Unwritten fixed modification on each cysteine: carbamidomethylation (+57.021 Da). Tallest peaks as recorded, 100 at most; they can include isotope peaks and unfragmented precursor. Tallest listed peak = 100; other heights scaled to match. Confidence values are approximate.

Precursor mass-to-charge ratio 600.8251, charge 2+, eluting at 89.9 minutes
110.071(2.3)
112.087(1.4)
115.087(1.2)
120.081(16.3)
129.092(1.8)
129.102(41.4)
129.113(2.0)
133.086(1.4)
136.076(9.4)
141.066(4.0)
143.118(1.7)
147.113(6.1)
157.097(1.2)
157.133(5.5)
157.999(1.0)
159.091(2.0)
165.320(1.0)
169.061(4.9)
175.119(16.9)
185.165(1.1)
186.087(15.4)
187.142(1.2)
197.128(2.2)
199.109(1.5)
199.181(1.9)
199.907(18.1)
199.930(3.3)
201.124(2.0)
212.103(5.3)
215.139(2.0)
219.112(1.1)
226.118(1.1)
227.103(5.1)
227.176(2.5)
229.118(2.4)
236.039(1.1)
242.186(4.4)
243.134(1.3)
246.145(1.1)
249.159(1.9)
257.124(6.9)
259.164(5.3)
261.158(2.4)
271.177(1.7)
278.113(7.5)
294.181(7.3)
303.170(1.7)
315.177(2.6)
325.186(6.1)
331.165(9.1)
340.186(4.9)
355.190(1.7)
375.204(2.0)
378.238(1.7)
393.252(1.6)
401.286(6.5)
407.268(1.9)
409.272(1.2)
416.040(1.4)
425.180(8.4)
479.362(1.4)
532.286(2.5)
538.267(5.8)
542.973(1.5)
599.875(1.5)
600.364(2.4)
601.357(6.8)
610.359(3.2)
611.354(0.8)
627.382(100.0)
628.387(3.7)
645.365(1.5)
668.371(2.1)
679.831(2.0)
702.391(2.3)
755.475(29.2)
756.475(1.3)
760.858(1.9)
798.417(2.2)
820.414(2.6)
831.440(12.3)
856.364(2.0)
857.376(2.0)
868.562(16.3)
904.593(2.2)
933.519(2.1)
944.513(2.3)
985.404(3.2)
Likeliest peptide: ANALYNFIFK
Conf.: 99%
Mods: none; Molecular formula: C59H85N13O14; Error: +1.5 ppm; Protein: Complex III subunit 9 (100578782, A0A7M7LT84); Observed mass: 1199.636 Da
Annotated peaks: 129.102 (y1-H2O+), 120.081 (Imm-F), 186.087 (b2+), 831.440 (y6+), 136.076 (Imm-Y), 294.181 (y2+), 257.124 (b3+), 147.113 (y1+), 169.061 (b2-NH3+), 944.513 (y7+), 668.371 (y5+), 407.268 (y3+)

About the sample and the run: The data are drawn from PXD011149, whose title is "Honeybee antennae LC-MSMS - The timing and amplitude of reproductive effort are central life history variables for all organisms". The sample analysed here came from Apis mellifera. Proteolysis: trypsin. Data were collected on Q Exactive.